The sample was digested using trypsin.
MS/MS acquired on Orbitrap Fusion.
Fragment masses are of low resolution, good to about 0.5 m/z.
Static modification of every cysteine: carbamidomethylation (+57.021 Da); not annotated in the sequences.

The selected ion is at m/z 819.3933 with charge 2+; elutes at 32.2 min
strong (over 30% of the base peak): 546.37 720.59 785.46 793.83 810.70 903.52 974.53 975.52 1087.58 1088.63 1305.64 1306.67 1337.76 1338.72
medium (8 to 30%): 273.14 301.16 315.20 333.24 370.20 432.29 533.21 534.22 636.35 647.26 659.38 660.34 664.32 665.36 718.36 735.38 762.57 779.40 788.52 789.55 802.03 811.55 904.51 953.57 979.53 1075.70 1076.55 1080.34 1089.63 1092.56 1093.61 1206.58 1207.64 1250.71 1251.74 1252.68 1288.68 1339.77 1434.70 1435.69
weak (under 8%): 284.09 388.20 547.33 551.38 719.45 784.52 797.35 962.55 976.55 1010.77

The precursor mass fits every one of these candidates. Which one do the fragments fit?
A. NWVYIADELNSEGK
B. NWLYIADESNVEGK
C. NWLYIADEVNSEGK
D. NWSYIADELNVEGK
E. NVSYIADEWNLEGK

Answer D: NWSYIADELNVEGK. How many b and y ions match? 11 for A, 10 for B, 7 for C, 21 for D and 6 for E.

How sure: 99%
Matched peaks: y9 = 974.53, y12 = 1337.76, y8 = 903.52, y10 = 1087.58, precursor-H2O++ = 810.70, y12 iso1 = 1338.72, y9 iso1 = 975.52, y5 = 546.37, b11 = 1305.64, y10 iso1 = 1088.63, b11 iso1 = 1306.67, y11 = 1250.71, b5 = 664.32, b12 = 1434.70, b2 = 301.16, b4-H2O = 533.21, y3 = 333.24, b9 = 1092.56, y8 iso1 = 904.51, b12 iso1 = 1435.69, y11 iso1 = 1251.74, b9 iso1 = 1093.61, b6 = 735.38, y4 = 432.29, y6 = 659.38, y7 = 788.52, b10 = 1206.58, b3-H2O = 370.20, y3-H2O = 315.20, b6-NH3 = 718.36, b5-NH3 = 647.26, b5 iso1 = 665.36, b11-NH3 = 1288.68, a2 = 273.14, b10 iso1 = 1207.64, y13++ = 762.57, b8 = 979.53, y7 iso1 = 789.55, a5 = 636.35, b2-NH3 = 284.09, b4 = 551.38, y5 iso1 = 547.33, b3 = 388.20, b8-NH3 = 962.55, b6-NH3 iso1 = 719.45